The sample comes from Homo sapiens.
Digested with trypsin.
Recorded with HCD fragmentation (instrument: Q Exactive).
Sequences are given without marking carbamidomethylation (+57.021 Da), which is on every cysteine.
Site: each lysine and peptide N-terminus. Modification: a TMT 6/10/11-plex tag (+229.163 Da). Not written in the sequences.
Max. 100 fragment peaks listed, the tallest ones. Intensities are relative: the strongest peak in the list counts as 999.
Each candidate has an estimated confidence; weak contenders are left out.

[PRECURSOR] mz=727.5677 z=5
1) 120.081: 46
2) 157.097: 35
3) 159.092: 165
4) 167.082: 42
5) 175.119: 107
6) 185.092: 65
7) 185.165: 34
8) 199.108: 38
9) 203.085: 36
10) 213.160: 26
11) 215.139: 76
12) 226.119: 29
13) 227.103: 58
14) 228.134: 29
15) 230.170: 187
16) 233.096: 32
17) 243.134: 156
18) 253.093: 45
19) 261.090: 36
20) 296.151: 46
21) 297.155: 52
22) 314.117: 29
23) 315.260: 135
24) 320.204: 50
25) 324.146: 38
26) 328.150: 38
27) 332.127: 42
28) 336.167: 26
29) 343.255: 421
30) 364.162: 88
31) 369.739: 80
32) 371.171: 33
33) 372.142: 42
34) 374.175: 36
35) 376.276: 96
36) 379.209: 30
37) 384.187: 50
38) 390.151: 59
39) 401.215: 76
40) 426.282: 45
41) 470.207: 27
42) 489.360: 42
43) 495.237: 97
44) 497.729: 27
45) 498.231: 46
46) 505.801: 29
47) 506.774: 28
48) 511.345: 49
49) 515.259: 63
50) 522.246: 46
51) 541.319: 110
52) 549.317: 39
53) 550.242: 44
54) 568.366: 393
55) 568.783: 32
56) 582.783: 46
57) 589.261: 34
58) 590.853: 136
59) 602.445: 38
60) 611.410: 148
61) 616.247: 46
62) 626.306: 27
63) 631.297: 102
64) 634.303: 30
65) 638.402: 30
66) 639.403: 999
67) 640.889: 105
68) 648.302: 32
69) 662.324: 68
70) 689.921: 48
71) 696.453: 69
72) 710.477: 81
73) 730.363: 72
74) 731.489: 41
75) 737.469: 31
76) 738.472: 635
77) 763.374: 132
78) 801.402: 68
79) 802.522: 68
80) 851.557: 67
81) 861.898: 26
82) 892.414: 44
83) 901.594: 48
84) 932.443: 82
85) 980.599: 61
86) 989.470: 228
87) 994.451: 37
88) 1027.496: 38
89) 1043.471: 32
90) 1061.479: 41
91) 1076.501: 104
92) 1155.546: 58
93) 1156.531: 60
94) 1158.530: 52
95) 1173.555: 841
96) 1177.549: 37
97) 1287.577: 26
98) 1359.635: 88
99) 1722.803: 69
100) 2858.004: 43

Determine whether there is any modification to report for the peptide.
No modifications to list.

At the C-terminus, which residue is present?
R, arginine.

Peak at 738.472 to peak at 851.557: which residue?
The observed gap, 113.085, agrees with the residue mass of leucine or isoleucine (L/I), 113.084.

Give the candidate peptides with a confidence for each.
IPAGAVLEMAVGALHHDPEHWPSPETFNPER 0.99

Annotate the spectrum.
639.403,b5
1173.555,y10
738.472,b6
343.255,b1
568.366,b4
989.470,y8
230.170,intact tag
159.092,immonium W
243.134,int. LE
611.410,a5
315.260,a1
763.374,y6
175.119,y1
1076.501,y9
495.237,y8^2+
364.162,int. PEH
1359.635,y11
710.477,a6
215.139,int. LE-28
401.215,y3
1722.803,y14
662.324,y5
851.557,b7
185.092,int. PS
515.259,y4
980.599,b8
1156.531,y10-17
390.151,int. HHD
1155.546,y10-18
227.103,int. PE
297.155,int. PAGA
384.187,y3-17
511.345,b3
120.081,immonium F
498.231,y4-17
296.151,int. HW-28
253.093,int. HD
892.414,y7
550.242,int. PEHW
332.127,int. EMA
167.082,int. PS-18
324.146,int. HW
199.108,int. PE-28
328.150,int. PET
374.175,int. LEM
203.085,int. MA
261.090,int. EM
157.097,int. VG
589.261,int. PETFN
185.165,int. VL-28
371.171,int. WPS
233.096,int. EM-28
379.209,int. GALH
226.119,int. PAG
314.117,int. EMA-18
228.134,int. GAV
213.160,int. VL
861.898,y14^2+

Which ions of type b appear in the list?
b1, b3, b4, b5, b6, b7 and b8.

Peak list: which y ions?
y1, y3, y4, y5, y6, y7, y8, y9, y10, y11 and y14.

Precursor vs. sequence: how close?
Against the calculated m/z of 727.5680, the error is -0.4 ppm.

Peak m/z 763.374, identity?
It is y6 at m/z 763.374: the last 6 residues (TFNPER), charge 1+.